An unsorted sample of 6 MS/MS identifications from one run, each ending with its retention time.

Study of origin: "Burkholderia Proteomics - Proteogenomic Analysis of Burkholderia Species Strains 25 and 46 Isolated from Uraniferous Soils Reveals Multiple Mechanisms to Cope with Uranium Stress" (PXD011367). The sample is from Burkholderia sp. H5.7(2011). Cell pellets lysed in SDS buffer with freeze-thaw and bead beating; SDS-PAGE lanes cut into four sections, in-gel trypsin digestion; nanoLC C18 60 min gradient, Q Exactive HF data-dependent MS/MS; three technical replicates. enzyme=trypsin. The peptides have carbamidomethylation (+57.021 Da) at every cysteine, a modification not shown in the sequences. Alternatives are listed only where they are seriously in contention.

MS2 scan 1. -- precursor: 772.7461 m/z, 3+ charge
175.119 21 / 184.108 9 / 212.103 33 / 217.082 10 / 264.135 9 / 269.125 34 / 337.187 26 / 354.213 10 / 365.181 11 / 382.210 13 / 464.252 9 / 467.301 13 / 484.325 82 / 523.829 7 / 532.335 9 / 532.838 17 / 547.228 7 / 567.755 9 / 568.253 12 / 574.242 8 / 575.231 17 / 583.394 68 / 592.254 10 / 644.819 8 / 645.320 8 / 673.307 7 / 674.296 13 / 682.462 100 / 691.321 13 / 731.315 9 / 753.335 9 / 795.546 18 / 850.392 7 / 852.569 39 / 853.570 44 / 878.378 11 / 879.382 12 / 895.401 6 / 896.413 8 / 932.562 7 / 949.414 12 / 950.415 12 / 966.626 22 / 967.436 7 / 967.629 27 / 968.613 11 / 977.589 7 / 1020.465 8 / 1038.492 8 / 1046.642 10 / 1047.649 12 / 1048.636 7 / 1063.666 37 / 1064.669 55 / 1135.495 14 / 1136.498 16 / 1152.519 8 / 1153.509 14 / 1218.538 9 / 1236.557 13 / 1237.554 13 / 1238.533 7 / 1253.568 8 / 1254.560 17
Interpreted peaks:
- 175.119: y(1) +R
- 484.325: y(4) +PVI
- 583.394: y(5) +V
- 682.462: y(6) +V
- 795.546: y(7) +L
- 852.569: y(8) +G
- 1063.666: y(10) +PN
- 532.335: y(10)++
- 592.254: b(4)
- 691.321: b(5) +V
- 1152.519: b(10)
- 1253.568: b(11) +T
- 467.301: y(4)-NH3
- 1046.642: y(10)-NH3
- 574.242: b(4)-H2O
- 575.231: b(4)-NH3
- 673.307: b(5)-H2O
- 674.296: b(5)-NH3
- 731.315: b(6)-NH3
- 878.378: b(7)-NH3
- 949.414: b(8)-NH3
- 1020.465: b(9)-NH3
- 1135.495: b(10)-NH3
- 567.755: b(10)-H2O++
- 568.253: b(10)-NH3++
- 264.135: a(2)
- 184.108: internal PN-CO
- 212.103: internal PN
- 217.082: internal DT
- 269.125: internal PNG
- 382.210: internal PNGL
- 879.382: b(7)-NH3 iso1
- 950.415: b(8)-NH3 iso1
- 1047.649: y(10)-NH3 iso1
- 1136.498: b(10)-NH3 iso1
Candidate: QYYHVGFAADTPNGLVVPVIR
Match probability: 0.99
Could also be: none found
Eluted at 47.0 min

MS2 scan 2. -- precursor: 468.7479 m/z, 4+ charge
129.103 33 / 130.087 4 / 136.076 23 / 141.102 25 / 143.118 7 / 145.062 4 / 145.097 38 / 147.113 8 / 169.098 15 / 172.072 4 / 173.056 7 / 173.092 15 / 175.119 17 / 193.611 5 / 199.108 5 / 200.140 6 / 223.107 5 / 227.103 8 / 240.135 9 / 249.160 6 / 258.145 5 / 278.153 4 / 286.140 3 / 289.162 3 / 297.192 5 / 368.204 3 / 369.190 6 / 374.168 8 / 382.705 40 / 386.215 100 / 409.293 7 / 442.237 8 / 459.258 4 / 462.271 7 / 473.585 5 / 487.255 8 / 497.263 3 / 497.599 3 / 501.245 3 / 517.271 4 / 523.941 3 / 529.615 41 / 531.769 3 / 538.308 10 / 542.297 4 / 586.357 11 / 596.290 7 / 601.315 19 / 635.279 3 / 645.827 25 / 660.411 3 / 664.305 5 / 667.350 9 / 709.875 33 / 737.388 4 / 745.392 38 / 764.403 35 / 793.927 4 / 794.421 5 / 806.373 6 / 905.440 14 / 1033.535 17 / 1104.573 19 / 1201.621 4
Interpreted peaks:
- 175.119: y(1) +R
- 289.162: y(2) +N
- 386.215: y(3) +P
- 193.611: y(3)++
- 501.245: y(4) +D
- 664.305: y(5) +Y
- 531.769: y(8)++ +RLE
- 596.290: y(9)++ +E
- 645.827: y(10)++ +V
- 709.875: y(11)++ +K
- 473.585: y(11)+++
- 745.392: y(12)++ +A
- 497.263: y(12)+++
- 529.615: y(13)+++ +P
- 173.056: b(2) +DG
- 286.140: b(3) +I
- 368.204: y(3)-H2O
- 369.190: y(3)-NH3
- 145.062: a(2)
- 258.145: a(3)
- 141.102: internal PA-CO
- 169.098: internal PA
- 200.140: internal AK
- 297.192: internal PAK
- 136.076: imm(Y)
- 497.599: y(12)+++ iso1
Candidate: DGIPAKVERLEYDPNR
Match probability: 0.99
Could also be: none found
Eluted at 33.6 min

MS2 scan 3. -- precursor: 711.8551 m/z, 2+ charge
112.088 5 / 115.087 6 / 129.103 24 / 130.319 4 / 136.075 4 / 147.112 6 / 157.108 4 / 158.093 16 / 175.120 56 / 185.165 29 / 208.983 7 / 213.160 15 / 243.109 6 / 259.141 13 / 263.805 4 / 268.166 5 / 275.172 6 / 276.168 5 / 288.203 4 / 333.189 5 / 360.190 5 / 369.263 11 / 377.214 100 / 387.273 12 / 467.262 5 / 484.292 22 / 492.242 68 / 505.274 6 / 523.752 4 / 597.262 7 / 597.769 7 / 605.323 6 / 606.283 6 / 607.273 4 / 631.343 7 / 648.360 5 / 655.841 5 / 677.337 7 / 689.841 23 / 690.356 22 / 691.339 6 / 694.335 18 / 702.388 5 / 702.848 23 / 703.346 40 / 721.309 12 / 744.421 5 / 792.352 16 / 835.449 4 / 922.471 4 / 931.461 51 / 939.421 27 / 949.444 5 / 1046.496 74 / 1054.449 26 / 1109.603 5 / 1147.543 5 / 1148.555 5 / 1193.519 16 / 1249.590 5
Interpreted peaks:
- 175.120: y(1) +R
- 276.168: y(2) +T
- 377.214: y(3) +T
- 492.242: y(4) +D
- 607.273: y(5) +D
- 721.309: y(6) +N
- 792.352: y(7) +A
- 939.421: y(8) +F
- 1054.449: y(9) +D
- 213.160: b(2) +VL
- 369.263: b(3) +R
- 484.292: b(4) +D
- 702.388: b(6) +FA
- 931.461: b(8) +ND
- 1046.496: b(9) +D
- 523.752: b(9)++
- 1147.543: b(10) +T
- 157.108: y(1)-H2O
- 158.093: y(1)-NH3
- 259.141: y(2)-NH3
- 360.190: y(3)-NH3
- 1193.519: y(10)-NH3
- 597.262: y(10)-NH3++
- 467.262: b(4)-NH3
- 185.165: a(2)
- 702.848: precursor-H2O++
- 703.346: precursor-NH3++
- 112.088: imm(R-NH3)
- 597.769: y(10)-NH3++ iso1
- 1148.555: b(10) iso1
Candidate: VLRDFANDDTTR
Match probability: 0.99
Could also be: none found
Eluted at 25.8 min

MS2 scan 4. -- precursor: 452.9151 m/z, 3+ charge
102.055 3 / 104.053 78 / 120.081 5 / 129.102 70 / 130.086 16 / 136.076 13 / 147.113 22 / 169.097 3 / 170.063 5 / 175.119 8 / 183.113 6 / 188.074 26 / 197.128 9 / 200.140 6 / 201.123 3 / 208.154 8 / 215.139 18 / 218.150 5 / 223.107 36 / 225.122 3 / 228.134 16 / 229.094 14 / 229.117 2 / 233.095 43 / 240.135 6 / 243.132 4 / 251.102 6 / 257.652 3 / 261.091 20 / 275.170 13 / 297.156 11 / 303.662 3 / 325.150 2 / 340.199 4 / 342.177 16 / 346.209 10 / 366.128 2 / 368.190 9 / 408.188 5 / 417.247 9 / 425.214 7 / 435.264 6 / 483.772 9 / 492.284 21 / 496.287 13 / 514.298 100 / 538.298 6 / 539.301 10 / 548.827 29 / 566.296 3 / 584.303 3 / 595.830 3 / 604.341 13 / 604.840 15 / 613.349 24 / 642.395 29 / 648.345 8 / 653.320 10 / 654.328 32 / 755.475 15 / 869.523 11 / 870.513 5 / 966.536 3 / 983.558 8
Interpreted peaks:
- 147.113: y(1) +K
- 218.150: y(2) +A
- 275.170: y(3) +G
- 346.209: y(4) +A
- 417.247: y(5) +A
- 514.298: y(6) +P
- 257.652: y(6)++
- 642.395: y(7) +K
- 755.475: y(8) +L
- 869.523: y(9) +N
- 435.264: y(9)++
- 983.558: y(10) +N
- 492.284: y(10)++
- 548.827: y(11)++ +L
- 613.349: y(12)++ +E
- 261.091: b(2) +ME
- 129.102: y(1)-H2O
- 130.086: y(1)-NH3
- 200.140: y(2)-H2O
- 201.123: y(2)-NH3
- 966.536: y(10)-NH3
- 483.772: y(10)-NH3++
- 604.341: y(12)-H2O++
- 604.840: y(12)-NH3++
- 233.095: a(2)
- 169.097: internal PA
- 215.139: internal EL-CO
- 225.122: internal EL-H2O
- 228.134: internal LN
- 229.094: internal NN
- 240.135: internal PAA
- 243.132: internal EL
- 297.156: internal PAAG
- 342.177: internal LNN
- 368.190: internal PAAGA
- 102.055: imm(E)
- 104.053: imm(M)
Candidate: MELNNLKPAAGAK
Match probability: 0.99
Could also be: none found
Eluted at 28.0 min

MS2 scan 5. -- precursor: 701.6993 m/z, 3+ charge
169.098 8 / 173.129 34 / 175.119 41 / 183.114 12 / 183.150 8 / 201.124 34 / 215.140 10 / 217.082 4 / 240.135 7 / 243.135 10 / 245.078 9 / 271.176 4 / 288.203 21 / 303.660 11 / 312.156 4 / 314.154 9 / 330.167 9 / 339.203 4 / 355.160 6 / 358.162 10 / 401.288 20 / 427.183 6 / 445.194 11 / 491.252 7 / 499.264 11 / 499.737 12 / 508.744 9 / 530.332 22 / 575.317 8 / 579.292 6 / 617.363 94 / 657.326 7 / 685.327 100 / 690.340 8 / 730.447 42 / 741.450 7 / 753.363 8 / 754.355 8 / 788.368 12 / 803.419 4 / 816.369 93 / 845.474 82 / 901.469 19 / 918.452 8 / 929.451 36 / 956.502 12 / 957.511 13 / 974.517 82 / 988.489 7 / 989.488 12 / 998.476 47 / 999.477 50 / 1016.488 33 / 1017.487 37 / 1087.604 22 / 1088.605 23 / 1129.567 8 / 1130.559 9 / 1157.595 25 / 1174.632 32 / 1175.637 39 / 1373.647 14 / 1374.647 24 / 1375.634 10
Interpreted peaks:
- 175.119: y(1) +R
- 288.203: y(2) +L
- 401.288: y(3) +I
- 530.332: y(4) +E
- 617.363: y(5) +S
- 730.447: y(6) +I
- 845.474: y(7) +D
- 974.517: y(8) +E
- 1087.604: y(9) +L
- 1174.632: y(10) +S
- 499.264: b(4)
- 685.327: b(6) +GE
- 816.369: b(7) +M
- 929.451: b(8) +L
- 1016.488: b(9) +S
- 508.744: b(9)++
- 1129.567: b(10) +L
- 1373.647: b(12) +ED
- 271.176: y(2)-NH3
- 956.502: y(8)-H2O
- 998.476: b(9)-H2O
- 499.737: b(9)-H2O++
- 788.368: a(7)
- 988.489: a(9)
- 173.129: internal LS-CO
- 183.114: internal LS-H2O
- 201.124: internal LS
- 215.140: internal LE-CO
- 217.082: internal SE
- 243.135: internal LE
- 245.078: internal ED
- 312.156: internal SLE-H2O
- 330.167: internal SLE
- 358.162: internal LED
- 445.194: internal SLED
- 957.511: y(8)-H2O iso1
- 999.477: b(9)-H2O iso1
- 1017.487: b(9) iso1
- 1088.605: y(9) iso1
- 1175.637: y(10) iso1
Candidate: RVNEGEMLSLEDISEILR
Match probability: 0.99
Could also be: none found
Eluted at 53.6 min

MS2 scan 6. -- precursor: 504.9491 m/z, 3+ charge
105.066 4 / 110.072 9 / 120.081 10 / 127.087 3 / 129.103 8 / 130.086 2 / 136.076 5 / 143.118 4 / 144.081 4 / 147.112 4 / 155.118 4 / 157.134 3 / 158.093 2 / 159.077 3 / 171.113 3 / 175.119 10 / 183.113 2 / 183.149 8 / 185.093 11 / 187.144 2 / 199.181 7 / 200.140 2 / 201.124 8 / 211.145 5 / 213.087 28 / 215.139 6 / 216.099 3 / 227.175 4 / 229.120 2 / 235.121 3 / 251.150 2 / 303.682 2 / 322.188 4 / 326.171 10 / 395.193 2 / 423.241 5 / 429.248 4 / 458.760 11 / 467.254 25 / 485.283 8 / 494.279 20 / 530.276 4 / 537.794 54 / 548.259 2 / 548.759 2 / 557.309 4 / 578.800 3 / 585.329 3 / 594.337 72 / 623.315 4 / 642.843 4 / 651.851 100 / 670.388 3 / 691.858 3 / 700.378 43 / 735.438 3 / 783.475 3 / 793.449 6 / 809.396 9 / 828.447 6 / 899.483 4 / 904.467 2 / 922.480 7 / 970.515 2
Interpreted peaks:
- 175.119: y(1) +R
- 485.283: y(5)
- 423.241: y(8)++ +GFR
- 458.760: y(9)++ +A
- 494.279: y(10)++ +A
- 537.794: y(11)++ +S
- 594.337: y(12)++ +L
- 651.851: y(13)++ +D
- 700.378: y(14)++ +P
- 467.254: y(14)+++
- 211.145: b(2) +LP
- 326.171: b(3) +D
- 158.093: y(1)-NH3
- 828.447: y(8)-NH3
- 899.483: y(9)-NH3
- 970.515: y(10)-NH3
- 585.329: y(12)-H2O++
- 642.843: y(13)-H2O++
- 691.858: y(14)-NH3++
- 183.149: a(2)
- 159.077: internal SA
- 183.113: internal LS-H2O
- 185.093: internal PD-CO
- 201.124: internal LS
- 213.087: internal PD
- 229.120: internal DL
- 120.081: imm(F)
Candidate: LPDLSAAGFRPVGGR
Match probability: 0.99
Could also be: none found
Likely interfering peptide: LILLGAPGAGK, 2+, precursor 505.32. Ions: y(1) 147.112, b(2) 227.175, y(5) 429.248, y(7) 557.309, y(8) 670.388, y(9) 783.475
Eluted at 38.6 min